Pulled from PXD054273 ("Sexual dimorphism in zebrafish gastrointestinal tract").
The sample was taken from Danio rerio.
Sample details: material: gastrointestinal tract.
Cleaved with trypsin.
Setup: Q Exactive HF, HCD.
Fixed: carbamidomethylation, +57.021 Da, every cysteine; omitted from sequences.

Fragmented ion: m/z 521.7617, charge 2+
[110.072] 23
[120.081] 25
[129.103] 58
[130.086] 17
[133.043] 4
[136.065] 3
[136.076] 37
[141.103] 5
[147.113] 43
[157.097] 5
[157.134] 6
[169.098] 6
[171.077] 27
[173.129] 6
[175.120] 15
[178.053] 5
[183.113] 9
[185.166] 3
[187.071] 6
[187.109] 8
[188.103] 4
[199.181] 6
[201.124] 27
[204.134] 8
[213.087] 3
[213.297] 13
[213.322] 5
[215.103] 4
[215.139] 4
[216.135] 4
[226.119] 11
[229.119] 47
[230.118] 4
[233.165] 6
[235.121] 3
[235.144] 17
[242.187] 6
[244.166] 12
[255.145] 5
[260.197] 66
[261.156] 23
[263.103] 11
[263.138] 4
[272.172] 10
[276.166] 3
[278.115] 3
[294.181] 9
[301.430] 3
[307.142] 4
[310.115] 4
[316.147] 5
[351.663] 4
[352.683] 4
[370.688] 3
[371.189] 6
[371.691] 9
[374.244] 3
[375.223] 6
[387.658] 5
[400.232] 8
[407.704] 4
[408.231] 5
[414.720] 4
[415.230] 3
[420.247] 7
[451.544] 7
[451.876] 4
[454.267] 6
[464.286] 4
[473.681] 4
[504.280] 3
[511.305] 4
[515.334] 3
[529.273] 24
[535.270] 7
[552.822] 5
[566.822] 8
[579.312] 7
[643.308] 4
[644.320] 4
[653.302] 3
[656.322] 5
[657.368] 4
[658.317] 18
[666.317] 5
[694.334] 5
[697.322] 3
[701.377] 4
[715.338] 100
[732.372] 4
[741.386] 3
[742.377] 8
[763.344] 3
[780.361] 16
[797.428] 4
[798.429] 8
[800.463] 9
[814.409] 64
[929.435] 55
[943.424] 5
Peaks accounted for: 175.120 y(1)+ | 272.172 y(2)+ | 400.232 y(3)+ | 529.273 y(4)+ | 658.317 y(5)+ | 715.338 y(6)+ | 814.409 y(7)+ | 407.704 y(7)++ | 929.435 y(8)+ | 229.119 b(2)+ | 255.145 y(2)-NH3+ | 697.322 y(6)-H2O+ | 201.124 a(2)+
Top candidate: IDVGEEQPR (high)
Modified residues: none; Monoisotopic mass: 1041.5091 Da; Precursor error: -0.2 ppm; Backbone bonds with an ion: 8 of 8; Source protein: Tyrosine--tRNA ligase, cytoplasmic (yars1, Q6TGS6); Protein positions: 393-401; Organism: Danio rerio; Neutral mass: 1041.509 Da; Order not shown by the fragments: none